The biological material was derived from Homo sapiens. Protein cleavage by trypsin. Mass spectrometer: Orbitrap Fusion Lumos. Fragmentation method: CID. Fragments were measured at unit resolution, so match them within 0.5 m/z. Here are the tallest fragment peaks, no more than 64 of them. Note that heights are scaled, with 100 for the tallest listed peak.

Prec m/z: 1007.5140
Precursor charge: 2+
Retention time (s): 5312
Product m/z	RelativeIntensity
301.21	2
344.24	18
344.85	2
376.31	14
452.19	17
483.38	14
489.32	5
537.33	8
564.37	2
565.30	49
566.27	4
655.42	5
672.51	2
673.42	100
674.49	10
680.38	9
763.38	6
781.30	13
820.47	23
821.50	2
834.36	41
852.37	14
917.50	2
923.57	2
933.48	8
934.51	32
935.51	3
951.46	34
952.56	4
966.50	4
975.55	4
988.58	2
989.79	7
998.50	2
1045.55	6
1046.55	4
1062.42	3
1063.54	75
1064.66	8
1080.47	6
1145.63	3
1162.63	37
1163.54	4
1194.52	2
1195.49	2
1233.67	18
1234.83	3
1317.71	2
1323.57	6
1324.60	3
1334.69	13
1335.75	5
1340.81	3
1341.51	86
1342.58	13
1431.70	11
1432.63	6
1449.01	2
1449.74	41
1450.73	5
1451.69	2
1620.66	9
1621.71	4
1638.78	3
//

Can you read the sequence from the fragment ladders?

The precursor, m/z 1007.5140 with charge state 2+, has neutral mass 2013.013 Da.

y ladder from the C-terminus, baseline water + proton = 19.018:
y1 376.31: +357.29 = K(+229.16)
y2 489.32: +113.01 = L/I
y4 673.42: +184.10 = maybe A + L/I, or P + S; order not shown
y5 820.47: +147.05 = a gap consistent with F, or M(+15.99)
y6 934.51: +114.04 = N
y7 1063.54: +129.03 = E
y8 1162.63: +99.09 = V
y9 1233.67: +71.04 = A
y10 1334.69: +101.02 = T
y11 1449.74: +115.05 = D
What is left from the last y ion to MH+: 564.28 = unidentified residues

b series (read from the N-terminus; start 1.007, a proton):
b1 301.21: +300.20 = A with the terminal +229.16
b? 452.19: +150.98 = unidentified residues
b? 565.30: +113.11 = L/I
b? 680.38: +115.08 = D
b? 781.30: +100.92 = T
b? 852.37: +71.07 = A
b? 951.46: +99.09 = V
b? 1080.47: +129.01 = E
b? 1194.52: +114.05 = N
b? 1341.51: +146.99 = a gap consistent with F, or M(+15.99)
b? 1638.78: +297.27 = maybe C(+57.02) + H; order not shown
Difference between MH+ less water and the last b ion: 357.23 = K(+229.16)

The steps fix [+229.1629]-A[150.98]LDTAVEN[146.99][184.10]LK[+229.1629], where a mass stands for residues that they leave open. Leu and Ile weigh the same, so both are written L.

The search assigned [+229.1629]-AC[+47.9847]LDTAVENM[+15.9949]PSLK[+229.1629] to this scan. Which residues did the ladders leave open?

The gap of 150.98 is C[+47.9847], calculated 150.994.
The gap of 146.99 is M[+15.9949], calculated 147.035.
The gap of 184.10 is PS, calculated 184.085.
The whole peptide comes to 2013.016 Da, against 2013.013 measured.

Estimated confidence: 0.90
Fragment annotation: {"b1+": 301.21, "y1+": 376.31, "b2+": 452.19, "y2+": 489.32, "a3+": 537.33, "b3+": 565.30, "b3+ isotope": 566.27, "y4-H2O+": 655.42, "y4+": 673.42, "y4+ isotope": 674.49, "b4+": 680.38, "b5-H2O+": 763.38, "b5+": 781.30, "y5+": 820.47, "y5+ isotope": 821.50, "b6-H2O+": 834.36, "b6+": 852.37, "y6-NH3+": 917.50, "b7-H2O+": 933.48, "y6+": 934.51, "y6+ isotope": 935.51, "b7+": 951.46, "b7+ isotope": 952.56, "p-H2O++": 998.50, "y7-H2O+": 1045.55, "b8-H2O+": 1062.42, "y7+": 1063.54, "y7+ isotope": 1064.66, "b8+": 1080.47, "y8-NH3+": 1145.63, "y8+": 1162.63, "y8+ isotope": 1163.54, "b9+": 1194.52, "b9+ isotope": 1195.49, "y9+": 1233.67, "y9+ isotope": 1234.83, "y10-NH3+": 1317.71, "b10-H2O+": 1323.57, "y10+": 1334.69, "y10+ isotope": 1335.75, "b10+": 1341.51, "b10+ isotope": 1342.58, "y11-H2O+": 1431.70, "y11+": 1449.74, "y11+ isotope": 1450.73, "b13-H2O+": 1620.66, "b13+": 1638.78}